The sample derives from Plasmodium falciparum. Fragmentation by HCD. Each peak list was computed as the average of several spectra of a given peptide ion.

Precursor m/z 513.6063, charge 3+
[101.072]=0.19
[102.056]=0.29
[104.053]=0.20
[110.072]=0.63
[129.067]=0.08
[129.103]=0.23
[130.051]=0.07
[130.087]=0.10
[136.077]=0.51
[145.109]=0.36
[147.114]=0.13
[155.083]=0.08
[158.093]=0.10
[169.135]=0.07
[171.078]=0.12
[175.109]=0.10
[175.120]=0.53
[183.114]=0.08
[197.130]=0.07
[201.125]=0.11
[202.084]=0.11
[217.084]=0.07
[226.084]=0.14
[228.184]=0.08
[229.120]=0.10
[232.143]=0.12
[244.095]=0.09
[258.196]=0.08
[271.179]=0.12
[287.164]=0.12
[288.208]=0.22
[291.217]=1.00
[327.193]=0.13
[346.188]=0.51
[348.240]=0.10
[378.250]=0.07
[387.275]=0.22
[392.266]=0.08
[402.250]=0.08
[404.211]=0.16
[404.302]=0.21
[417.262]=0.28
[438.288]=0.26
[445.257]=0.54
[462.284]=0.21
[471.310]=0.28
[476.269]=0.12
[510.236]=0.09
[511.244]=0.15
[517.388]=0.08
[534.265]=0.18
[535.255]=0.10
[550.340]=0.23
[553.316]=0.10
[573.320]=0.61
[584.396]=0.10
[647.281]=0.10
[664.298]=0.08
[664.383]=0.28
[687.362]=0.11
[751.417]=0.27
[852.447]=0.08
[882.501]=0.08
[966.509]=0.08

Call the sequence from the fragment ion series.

The precursor is at m/z 513.6063, its charge is 3+, and its neutral mass is 1537.797 Da.

y ladder from the C-terminus, baseline water + proton = 19.018:
y1 175.120: +156.102 = R
y2 288.208: +113.088 = L/I
y3 387.275: +99.067 = V
y4 550.340: +163.065 = Y
y5 664.383: +114.043 = N
y6 751.417: +87.034 = S
y8 966.509: +215.092 = a gap, perhaps N + T, or Q + S
The gap from the last y ion to the whole peptide (MH+) is 572.30, which corresponds to a stretch that the mass alone does not identify

b ladder, read from the N-terminal end, beginning with a proton (1.007):
b1 232.143: +231.136 = S with the terminal +144.10
b2 346.188: +114.045 = N
b3 445.257: +99.069 = V
b4 573.320: +128.063 = Q
b5 687.362: +114.042 = N

Given the precursor mass, the b ion at 687.362 and the y ion at 751.417 break bonds that are 101.03 apart: T

Calculated mass 1537.797 Da; matched peptide [iTRAQ4plex]-SNVQNTSNYVLR. Note that the steps do not separate L from I.

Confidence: 0.99
Peaks accounted for: 175.120 -> y1 | 288.208 -> y2 | 387.275 -> y3 | 550.340 -> y4 | 664.383 -> y5 | 751.417 -> y6 | 966.509 -> y8 | 232.143 -> b1 | 346.188 -> b2 | 445.257 -> b3 | 573.320 -> b4 | 687.362 -> b5 | 158.093 -> y1-NH3 | 271.179 -> y2-NH3 | 417.262 -> a3 | 101.072 -> Q immonium | 136.077 -> Y immonium | 145.109 -> cleaved tag